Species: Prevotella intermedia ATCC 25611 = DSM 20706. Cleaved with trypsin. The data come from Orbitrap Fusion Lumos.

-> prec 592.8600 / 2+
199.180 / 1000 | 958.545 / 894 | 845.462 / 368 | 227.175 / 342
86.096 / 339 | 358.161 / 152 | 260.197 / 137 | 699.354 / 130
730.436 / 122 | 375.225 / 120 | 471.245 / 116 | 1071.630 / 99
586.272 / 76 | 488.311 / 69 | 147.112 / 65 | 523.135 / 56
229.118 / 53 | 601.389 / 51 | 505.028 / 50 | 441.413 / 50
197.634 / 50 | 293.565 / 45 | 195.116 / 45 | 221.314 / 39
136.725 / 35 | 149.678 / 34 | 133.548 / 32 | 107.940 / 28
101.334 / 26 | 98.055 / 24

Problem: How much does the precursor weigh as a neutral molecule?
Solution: By the relation M = (m/z − 1.00728) × 2, M is 1183.705 Da.

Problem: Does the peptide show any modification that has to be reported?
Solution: Nope.

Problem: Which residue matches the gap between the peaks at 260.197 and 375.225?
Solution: The match is aspartate (D): gap 115.028, residue mass 115.027.

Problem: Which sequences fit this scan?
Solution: LILDELLDIK
Posterior probability: 99%

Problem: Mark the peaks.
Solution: 86.096 -> imm(L/I); 147.112 -> y1; 199.180 -> a2; 227.175 -> b2; 229.118 -> int. LD; 260.197 -> y2; 358.161 -> int. LDE; 375.225 -> y3; 471.245 -> int. ILDE; 488.311 -> y4; 601.389 -> y5; 730.436 -> y6; 845.462 -> y7; 958.545 -> y8; 1071.630 -> y9

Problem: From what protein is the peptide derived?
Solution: DUF1015 domain-containing protein (CTM58_04525, A0A2M8TU46), residues 332 to 341; it is shared, with other genes numbering 6.

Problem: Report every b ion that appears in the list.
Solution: b2.

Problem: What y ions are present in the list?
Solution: y1, y2, y3, y4, y5, y6, y7, y8 and y9.